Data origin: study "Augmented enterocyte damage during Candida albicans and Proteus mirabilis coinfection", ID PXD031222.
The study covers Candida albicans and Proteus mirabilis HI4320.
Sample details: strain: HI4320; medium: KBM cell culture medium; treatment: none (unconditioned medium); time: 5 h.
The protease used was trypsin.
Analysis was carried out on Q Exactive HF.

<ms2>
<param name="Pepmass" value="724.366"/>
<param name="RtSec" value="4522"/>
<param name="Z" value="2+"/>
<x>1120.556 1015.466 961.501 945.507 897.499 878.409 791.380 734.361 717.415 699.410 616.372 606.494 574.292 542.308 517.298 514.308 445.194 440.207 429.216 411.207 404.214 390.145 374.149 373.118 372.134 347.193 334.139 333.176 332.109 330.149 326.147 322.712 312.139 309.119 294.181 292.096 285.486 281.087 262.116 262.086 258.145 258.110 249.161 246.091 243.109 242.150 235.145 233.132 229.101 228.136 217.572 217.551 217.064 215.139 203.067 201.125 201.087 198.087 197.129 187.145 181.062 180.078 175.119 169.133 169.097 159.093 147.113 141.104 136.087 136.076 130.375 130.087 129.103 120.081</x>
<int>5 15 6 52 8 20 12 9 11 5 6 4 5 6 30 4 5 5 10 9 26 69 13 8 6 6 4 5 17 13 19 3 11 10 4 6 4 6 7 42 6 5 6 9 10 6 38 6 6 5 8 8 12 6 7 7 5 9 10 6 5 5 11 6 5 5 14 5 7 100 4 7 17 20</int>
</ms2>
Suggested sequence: M(ox)NQIPMTVLGAEK (0.99)
Elemental formula: C61H106N16O20S2
Calculated mass: 1446.7211 Da
From protein: Transcription elongation factor GreA (greA, B4F2B0)
Location: 1-13
Stretches of unproven order: M1-N2, P5-M6, A11-E12
Ion assignments:
129.103	y1-H2O+
130.087	y1-NH3+
147.113	y1+
198.087	b2-CH4SO+
242.150	internal-LGA
258.110	internal-GAE
258.145	y2-H2O+
262.086	b2+
312.139	internal-PMT-H2O
326.147	b3-CH4SO+
330.149	internal-PMT
347.193	y3+
372.134	b3-H2O+
373.118	b3-NH3+
390.145	b3+
404.214	y4+
429.216	internal-PMTV
517.298	y5+
616.372	y6+
699.410	y7-H2O+
717.415	y7+
945.507	y9+
Apparently also in the isolation window: YVSDELSTYVHSGPGNQYR, charge 3, m/z 724.67; its peaks: y1+ 175.119, y6+ 734.361, y7+ 791.380, y8+ 878.409, y9+ 1015.466